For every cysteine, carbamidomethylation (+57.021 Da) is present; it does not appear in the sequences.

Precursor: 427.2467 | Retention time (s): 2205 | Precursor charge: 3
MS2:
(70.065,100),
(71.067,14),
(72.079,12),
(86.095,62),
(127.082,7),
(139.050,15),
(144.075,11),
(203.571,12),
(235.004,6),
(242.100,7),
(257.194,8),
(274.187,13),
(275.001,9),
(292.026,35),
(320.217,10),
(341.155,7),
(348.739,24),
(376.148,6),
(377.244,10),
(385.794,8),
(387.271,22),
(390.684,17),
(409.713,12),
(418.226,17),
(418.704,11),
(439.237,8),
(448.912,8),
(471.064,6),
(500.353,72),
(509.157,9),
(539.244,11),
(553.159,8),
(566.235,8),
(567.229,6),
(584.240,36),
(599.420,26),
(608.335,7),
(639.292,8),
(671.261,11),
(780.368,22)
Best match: SHAGSSGPVIIVR (0.90)
Modifications: none
Chemical formula: C55H94N18O17
Error: +10.8 ppm
Bonds covered: 5 of 12
Protein: C2H2-type domain-containing protein (L484_022506, W9QUS4)
Order taken from the database: S1-G7, V12-R13
Fragment annotation: 70.065 (immonium P), 71.067 (immonium P+i), 72.079 (immonium V), 86.095 (immonium L/I), 274.187 (y2), 341.155 (b8(2+)), 348.739 (y6(2+)), 387.271 (y3), 390.684 (b9(2+)), 500.353 (y4), 566.235 (b7-H2O), 584.240 (b7), 599.420 (y5), 780.368 (b9)

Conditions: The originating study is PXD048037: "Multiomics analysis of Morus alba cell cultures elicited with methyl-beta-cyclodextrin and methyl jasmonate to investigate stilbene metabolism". Organism(s): Morus alba. The sample: material: suspension culture cells; extract: total protein, phenol extraction, tryptic digest. The digest was prepared with trypsin. Fragment spectra were generated by CID and measured on 6550 iFunnel Q-TOF LC/MS.